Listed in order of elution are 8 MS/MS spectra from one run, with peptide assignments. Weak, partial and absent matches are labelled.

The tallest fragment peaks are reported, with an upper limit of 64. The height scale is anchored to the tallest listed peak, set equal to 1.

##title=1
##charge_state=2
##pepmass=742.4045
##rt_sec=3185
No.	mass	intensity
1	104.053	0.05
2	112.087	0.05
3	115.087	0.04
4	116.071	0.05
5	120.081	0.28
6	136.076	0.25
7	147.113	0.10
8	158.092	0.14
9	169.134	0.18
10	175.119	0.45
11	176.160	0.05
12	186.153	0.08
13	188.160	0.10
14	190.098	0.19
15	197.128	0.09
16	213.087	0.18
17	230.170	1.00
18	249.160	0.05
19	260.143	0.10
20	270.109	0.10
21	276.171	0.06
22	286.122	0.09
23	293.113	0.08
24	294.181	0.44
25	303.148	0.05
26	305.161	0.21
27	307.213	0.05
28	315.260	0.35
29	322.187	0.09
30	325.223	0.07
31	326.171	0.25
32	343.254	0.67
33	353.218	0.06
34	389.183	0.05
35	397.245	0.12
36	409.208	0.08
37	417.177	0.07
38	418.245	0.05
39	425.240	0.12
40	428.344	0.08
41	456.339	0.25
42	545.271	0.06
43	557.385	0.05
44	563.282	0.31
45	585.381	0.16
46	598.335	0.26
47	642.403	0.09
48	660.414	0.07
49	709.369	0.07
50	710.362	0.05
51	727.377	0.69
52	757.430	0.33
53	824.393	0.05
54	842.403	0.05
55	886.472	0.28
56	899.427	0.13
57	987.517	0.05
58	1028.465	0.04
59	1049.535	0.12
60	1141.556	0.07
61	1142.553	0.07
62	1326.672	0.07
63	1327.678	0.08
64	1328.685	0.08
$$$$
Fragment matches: 175.119 y1 +R | 322.187 y2 +F | 598.335 y4 +YI | 727.377 y5 +E | 842.403 y6 +N(deam) | 899.427 y7 +G | 1028.465 y8 +E | 1141.556 y9 +I | 343.254 b1 +(tmt)-L | 456.339 b2 +I | 585.381 b3 +E | 642.403 b4 +G | 757.430 b5 +N(deam) | 886.472 b6 +E | 1049.535 b7 +Y | 158.092 y1-NH3 | 305.161 y2-NH3 | 418.245 y3-NH3 | 709.369 y5-H2O | 824.393 y6-H2O | 315.260 a1 | 428.344 a2 | 557.385 a3 | 293.113 internal-EY | 112.087 imm(R-NH3) | 120.081 imm(F) | 136.076 imm(Y) | 230.170 tag ion | 1142.553 y9 M+1
What it could be:
#1 (tmt)-LIEGN(deam)EYIFR | 50%
#2 (tmt)-LLEGN(deam)EYIFR | 50%

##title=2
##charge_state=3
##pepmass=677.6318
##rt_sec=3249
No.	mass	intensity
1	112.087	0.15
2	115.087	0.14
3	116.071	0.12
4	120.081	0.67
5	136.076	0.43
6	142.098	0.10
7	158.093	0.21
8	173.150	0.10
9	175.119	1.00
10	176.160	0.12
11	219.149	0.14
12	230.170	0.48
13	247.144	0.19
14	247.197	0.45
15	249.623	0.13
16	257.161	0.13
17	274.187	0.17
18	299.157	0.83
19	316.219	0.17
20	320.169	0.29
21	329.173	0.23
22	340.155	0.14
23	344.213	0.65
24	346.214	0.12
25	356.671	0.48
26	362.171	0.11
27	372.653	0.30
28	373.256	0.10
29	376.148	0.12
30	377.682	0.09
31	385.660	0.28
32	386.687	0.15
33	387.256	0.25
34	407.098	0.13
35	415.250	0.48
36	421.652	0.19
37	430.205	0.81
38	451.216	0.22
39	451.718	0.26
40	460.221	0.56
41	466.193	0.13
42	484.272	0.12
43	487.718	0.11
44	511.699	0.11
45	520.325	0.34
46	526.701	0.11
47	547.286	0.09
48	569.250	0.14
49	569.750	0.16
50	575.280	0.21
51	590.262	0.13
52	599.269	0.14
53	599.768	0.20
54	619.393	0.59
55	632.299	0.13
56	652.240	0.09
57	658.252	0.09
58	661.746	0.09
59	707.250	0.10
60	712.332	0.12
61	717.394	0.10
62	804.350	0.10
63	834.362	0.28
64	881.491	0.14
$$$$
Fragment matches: 175.119 y1 +R | 274.187 y2 +V | 373.256 y3 +V | 520.325 y4 +F | 619.393 y5 +V | 386.687 y6++ +D(ca) | 460.221 y7++ +F | 599.269 y9++ +YD | 344.213 b1 +(tmt)-N | 415.250 b2 +A | 575.280 b3 +C(cam) | 632.299 b4 +G | 834.362 b6 +SD | 158.093 y1-NH3 | 257.161 y2-NH3 | 377.682 y6-H2O++ | 451.216 y7-H2O++ | 590.262 y9-H2O++ | 316.219 a1 | 387.256 a2 | 547.286 a3 | 219.149 internal-VF-CO | 247.144 internal-VF | 346.214 internal-VFV | 112.087 imm(R-NH3) | 120.081 imm(F) | 136.076 imm(Y) | 230.170 tag ion | 451.718 y7-H2O++ M+1 | 599.768 y9++ M+1
What it could be:
#1 (tmt)-NAC(cam)GSDYDFDVFVVR, carrying a calcium ion in place of two protons (+37.947 Da) at an undetermined site | 90%

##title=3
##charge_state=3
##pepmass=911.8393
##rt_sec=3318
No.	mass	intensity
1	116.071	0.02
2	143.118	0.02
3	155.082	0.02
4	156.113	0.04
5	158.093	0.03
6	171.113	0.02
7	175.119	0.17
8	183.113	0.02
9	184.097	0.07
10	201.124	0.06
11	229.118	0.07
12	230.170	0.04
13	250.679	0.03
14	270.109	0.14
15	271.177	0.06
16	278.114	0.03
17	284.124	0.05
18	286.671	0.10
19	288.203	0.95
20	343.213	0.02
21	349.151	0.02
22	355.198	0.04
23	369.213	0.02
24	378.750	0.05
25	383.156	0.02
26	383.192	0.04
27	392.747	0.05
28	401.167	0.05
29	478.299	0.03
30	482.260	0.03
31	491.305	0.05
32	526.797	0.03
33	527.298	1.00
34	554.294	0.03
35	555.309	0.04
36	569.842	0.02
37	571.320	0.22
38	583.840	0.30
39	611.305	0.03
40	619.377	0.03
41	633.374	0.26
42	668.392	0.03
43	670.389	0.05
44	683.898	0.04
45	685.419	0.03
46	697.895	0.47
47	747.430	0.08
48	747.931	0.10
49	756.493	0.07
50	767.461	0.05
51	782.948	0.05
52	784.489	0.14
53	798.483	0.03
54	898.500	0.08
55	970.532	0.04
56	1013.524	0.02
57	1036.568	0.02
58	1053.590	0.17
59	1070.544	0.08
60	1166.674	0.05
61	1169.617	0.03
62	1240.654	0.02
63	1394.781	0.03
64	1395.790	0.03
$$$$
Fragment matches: 175.119 y1 +R | 288.203 y2 +I | 571.320 y5 +PAD | 670.389 y6 +V | 898.500 y7 +K(succ) | 1013.524 y8 +D | 1070.544 y9 +G | 1169.617 y10 +V | 1240.654 y11 +A | 286.671 b3++ +(tmt)-ARD | 685.419 b4 +I | 343.213 b4++ | 784.489 b5 +V | 392.747 b5++ | 1053.590 b8 +PGD | 527.298 b8++ | 1166.674 b9 +I | 583.840 b9++ | 633.374 b10++ +V | 1394.781 b11 +E | 697.895 b11++ | 747.430 b12++ +V | 782.948 b13++ +A | 158.093 y1-NH3 | 271.177 y2-NH3 | 554.294 y5-NH3 | 555.309 b3-NH3 | 668.392 b4-NH3 | 767.461 b5-NH3 | 1036.568 b8-NH3 | 756.493 a5 | 143.118 internal-VA-CO | 155.082 internal-PG | 171.113 internal-VA | 201.124 internal-DI-CO | 229.118 internal-DI | 270.109 internal-PGD | 284.124 internal-PAD | 383.192 internal-PGDI | 401.167 internal-GDK(succ) | 482.260 internal-PGDIV | 611.305 internal-PGDIVE | 230.170 tag ion | 747.931 b12++ M+1 | 1395.790 b11 M+1
What it could be:
#1 (tmt)-ARDIVPGDIVEVAVGDK(succ)VPADIR | 65%
#2 (tmt)-ARDIVPGDIVEVAVGDK(succ)VPADLR | 20%

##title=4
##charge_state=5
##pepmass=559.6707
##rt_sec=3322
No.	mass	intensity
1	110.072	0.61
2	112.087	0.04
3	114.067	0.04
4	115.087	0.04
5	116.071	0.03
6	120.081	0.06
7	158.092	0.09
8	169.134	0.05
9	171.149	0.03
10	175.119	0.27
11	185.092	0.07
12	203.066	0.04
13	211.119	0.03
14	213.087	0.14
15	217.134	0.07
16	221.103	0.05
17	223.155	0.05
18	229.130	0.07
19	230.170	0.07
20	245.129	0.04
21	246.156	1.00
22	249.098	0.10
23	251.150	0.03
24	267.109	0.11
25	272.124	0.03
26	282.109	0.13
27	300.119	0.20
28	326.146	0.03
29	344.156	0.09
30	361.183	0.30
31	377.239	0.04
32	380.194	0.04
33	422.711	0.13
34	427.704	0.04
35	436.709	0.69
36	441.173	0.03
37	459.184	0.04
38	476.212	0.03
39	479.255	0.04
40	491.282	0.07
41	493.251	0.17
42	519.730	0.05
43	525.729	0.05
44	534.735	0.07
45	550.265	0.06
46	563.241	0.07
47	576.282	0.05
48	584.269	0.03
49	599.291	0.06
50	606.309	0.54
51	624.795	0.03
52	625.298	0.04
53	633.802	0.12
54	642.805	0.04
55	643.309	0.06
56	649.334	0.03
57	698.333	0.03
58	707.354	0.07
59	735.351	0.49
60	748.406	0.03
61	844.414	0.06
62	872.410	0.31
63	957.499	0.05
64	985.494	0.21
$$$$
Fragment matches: none made
What it could be: no peptide assigned

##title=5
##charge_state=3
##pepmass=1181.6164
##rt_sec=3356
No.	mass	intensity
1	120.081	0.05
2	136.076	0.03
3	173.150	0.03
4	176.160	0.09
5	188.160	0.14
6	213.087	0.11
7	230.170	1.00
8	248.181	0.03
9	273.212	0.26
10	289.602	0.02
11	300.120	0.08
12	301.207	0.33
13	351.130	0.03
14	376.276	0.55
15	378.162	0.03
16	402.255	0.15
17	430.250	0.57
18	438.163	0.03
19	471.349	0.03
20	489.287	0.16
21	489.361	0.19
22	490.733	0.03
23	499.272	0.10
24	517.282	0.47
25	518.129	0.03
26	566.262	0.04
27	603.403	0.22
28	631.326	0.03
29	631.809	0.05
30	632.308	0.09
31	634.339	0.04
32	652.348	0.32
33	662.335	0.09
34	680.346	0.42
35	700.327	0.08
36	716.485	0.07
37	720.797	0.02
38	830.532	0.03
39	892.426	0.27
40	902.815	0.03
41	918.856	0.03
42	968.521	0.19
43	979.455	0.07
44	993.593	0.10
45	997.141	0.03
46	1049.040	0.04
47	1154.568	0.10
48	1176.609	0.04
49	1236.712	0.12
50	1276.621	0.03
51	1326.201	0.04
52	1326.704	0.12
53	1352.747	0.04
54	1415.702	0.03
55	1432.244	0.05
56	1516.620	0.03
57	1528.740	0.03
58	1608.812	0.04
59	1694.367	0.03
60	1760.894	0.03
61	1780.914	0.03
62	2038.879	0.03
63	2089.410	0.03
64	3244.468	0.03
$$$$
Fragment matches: 376.276 y1 +K(tmt) | 489.361 y2 +L | 603.403 y3 +N | 716.485 y4 +I | 830.532 y5 +N | 993.593 y6 +Y | 1236.712 y9 +SGV | 968.521 y15++ | 1326.201 y22++ | 1432.244 y24++ +PD | 301.207 b1 +(tmt)-A | 430.250 b2 +E | 517.282 b3 +S | 680.346 b4 +Y | 892.426 b6 +PD | 979.455 b7 +S | 471.349 y2-H2O | 499.272 b3-H2O | 662.335 b4-H2O | 273.212 a1 | 402.255 a2 | 489.287 a3 | 652.348 a4 | 213.087 internal-PD | 300.120 internal-PDS | 136.076 imm(Y) | 230.170 tag ion | 1326.704 y22++ M+1
What it could be:
#1 (tmt)-AESYPDSSTLVIDVAE(me)RDDSGVYNINLK(tmt) | 55%
#2 (tmt)-AESYPDSSTLVIDVAERD(me)DSGVYNINLK(tmt) | 15%
#3 (tmt)-AESYPDSSTLVIDVAERDD(me)SGVYNINLK(tmt) | 15%

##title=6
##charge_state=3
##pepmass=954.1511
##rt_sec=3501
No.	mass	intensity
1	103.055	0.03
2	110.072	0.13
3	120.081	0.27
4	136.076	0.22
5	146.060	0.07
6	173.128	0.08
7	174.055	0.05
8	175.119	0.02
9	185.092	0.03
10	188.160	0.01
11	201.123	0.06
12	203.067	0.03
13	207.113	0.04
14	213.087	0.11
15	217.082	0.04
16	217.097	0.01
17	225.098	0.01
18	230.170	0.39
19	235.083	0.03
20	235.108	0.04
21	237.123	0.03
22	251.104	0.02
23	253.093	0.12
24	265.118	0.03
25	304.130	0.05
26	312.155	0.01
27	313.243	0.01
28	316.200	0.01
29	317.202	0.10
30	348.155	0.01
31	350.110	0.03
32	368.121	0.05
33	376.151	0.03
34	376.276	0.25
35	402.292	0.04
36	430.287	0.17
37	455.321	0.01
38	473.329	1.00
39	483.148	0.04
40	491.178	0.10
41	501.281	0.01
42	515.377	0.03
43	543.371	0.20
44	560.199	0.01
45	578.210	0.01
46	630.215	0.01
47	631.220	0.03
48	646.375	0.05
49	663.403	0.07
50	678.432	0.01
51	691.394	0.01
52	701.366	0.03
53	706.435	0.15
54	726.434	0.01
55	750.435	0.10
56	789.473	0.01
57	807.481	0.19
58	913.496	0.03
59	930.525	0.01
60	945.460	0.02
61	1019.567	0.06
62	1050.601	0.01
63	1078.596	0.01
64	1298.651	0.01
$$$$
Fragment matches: 376.276 y1 +K(tmt) | 473.329 y2 +P | 663.403 y3 +W(kyn) | 750.435 y4 +S | 913.496 y5 +Y | 317.202 b1 +(tmt)-S | 430.287 b2 +L | 543.371 b3 +I | 706.435 b4 +Y | 807.481 b5 +T | 1019.567 b7 +PD | 455.321 y2-H2O | 646.375 y3-NH3 | 789.473 b5-H2O | 402.292 a2 | 515.377 a3 | 173.128 internal-SL-CO | 185.092 internal-PD-CO | 201.123 internal-SL | 203.067 internal-DS | 207.113 internal-SF-CO | 213.087 internal-PD | 217.082 internal-DT | 217.097 internal-SF-H2O | 235.108 internal-SF | 237.123 internal-YT-CO | 251.104 internal-YS | 265.118 internal-YT | 376.151 internal-PDY | 491.178 internal-PDYD | 578.210 internal-PDYDS | 120.081 imm(F) | 136.076 imm(Y) | 230.170 tag ion
What it could be:
#1 (tmt)-SLIYTPDYDSFSLDTYSW(kyn)PK(tmt) | 90%
Modifications: a TMT 6/10/11-plex tag on the N-terminus, oxidation to kynurenine on W18 and a TMT 6/10/11-plex tag on K20
Bond coverage: 11 of 19
Residues whose order the peaks leave open: P6-D7, Y8-T15

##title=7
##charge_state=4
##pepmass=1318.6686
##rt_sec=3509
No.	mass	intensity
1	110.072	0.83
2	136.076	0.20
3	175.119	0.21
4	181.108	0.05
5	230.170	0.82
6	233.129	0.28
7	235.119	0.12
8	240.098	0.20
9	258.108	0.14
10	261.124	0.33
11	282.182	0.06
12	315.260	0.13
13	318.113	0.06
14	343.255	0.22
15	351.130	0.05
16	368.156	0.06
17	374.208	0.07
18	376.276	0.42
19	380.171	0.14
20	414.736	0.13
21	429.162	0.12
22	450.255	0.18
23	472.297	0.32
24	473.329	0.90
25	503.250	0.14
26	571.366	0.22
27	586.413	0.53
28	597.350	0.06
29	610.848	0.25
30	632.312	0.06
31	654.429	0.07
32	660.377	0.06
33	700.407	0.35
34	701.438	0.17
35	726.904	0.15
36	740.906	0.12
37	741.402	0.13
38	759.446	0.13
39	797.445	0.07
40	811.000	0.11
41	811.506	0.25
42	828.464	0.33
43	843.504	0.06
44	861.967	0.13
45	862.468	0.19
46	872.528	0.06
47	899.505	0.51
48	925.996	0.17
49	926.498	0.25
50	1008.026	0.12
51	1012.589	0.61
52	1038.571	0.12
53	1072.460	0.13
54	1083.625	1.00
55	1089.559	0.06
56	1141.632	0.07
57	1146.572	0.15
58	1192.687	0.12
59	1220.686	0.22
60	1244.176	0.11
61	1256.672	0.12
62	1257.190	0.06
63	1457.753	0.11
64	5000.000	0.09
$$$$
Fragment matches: 376.276 y1 +K(tmt) | 473.329 y2 +P | 586.413 y3 +L | 701.438 y4 +D | 343.255 b1 +(tmt)-I | 472.297 b2 +E | 571.366 b3 +V | 700.407 b4 +E | 828.464 b5 +Q | 899.505 b6 +A | 1012.589 b7 +L | 1083.625 b8 +A | 1220.686 b9 +H | 610.848 b9++ | 740.906 b11++ +PY | 797.445 b12++ +L | 861.967 b13++ +E | 925.996 b14++ +Q | 1146.572 b17++ +YYD | 1141.632 y8-CH4SO | 315.260 a1 | 1192.687 a9 | 233.129 internal-PY-CO | 235.119 internal-HP | 240.098 internal-EQ-H2O | 258.108 internal-EQ | 261.124 internal-PY | 282.182 internal-PIA | 374.208 internal-PYL | 429.162 internal-PSDE | 503.250 internal-PYLE | 110.072 imm(H) | 136.076 imm(Y) | 230.170 tag ion | 741.402 b11++ M+1 | 862.468 b13++ M+1 | 926.498 b14++ M+1
What it could be:
#1 (tmt)-IEVEQALAHPYLEQYYDPSDEPIAEAPFK(tmt)FDM(ox)ELDDLPK(tmt) isolated at M+2 | 70%
#2 (tmt)-IEVEQALAHPYLEQYYDP(ox)SDEPIAEAPFK(tmt)FDMELDDLPK(tmt) isolated at M+2 | 5%
#3 (tmt)-IEVEQALAHPYLEQYYDPSDEP(ox)IAEAPFK(tmt)FDMELDDLPK(tmt) isolated at M+2 | 5%
#4 (tmt)-IEVEQALAHPYLEQYYDPSDEPIAEAP(ox)FK(tmt)FDMELDDLPK(tmt) isolated at M+2 | 5%

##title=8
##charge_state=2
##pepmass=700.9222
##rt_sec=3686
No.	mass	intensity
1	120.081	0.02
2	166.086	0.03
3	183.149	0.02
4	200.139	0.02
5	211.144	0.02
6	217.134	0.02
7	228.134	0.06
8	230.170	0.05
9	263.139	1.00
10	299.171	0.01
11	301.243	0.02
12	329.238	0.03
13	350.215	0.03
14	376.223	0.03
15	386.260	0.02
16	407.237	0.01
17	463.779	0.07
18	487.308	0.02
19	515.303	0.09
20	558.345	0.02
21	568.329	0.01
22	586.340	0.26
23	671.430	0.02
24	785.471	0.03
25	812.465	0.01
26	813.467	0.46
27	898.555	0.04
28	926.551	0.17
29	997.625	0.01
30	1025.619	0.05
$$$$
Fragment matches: 166.086 y1 +F | 263.139 y2 +P | 376.223 y3 +I | 329.238 b1 +(tmt)-V | 386.260 b2 +G | 515.303 b3 +E | 586.340 b4 +A | 813.467 b6 +LN | 926.551 b7 +L | 1025.619 b8 +V | 568.329 b4-H2O | 301.243 a1 | 487.308 a3 | 558.345 a4 | 785.471 a6 | 898.555 a7 | 997.625 a8 | 183.149 internal-IP-CO | 200.139 internal-LN-CO | 211.144 internal-IP | 228.134 internal-LN | 299.171 internal-ALN | 120.081 imm(F) | 230.170 tag ion
What it could be:
#1 (tmt)-VGEALNLVIPF | 99%
Modifications: a TMT 6/10/11-plex tag on the N-terminus
Bond coverage: 9 of 10
Residues whose order the peaks leave open: L5-N6

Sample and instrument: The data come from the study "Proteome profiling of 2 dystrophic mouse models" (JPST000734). Sample species: Mus musculus. Conditions of this sample: strain: C57BL/6 background; material: tibialis anterior muscle; health: mixed: healthy and Duchenne muscular dystrophy models; time: 80 weeks of age; multiplexed genotypes: wild type, mdx, mdx52 (3 mice each); fraction: IEF fraction 13. Digestion was done with trypsin. The fragmentation method was HCD, and the measurements were made on Q Exactive.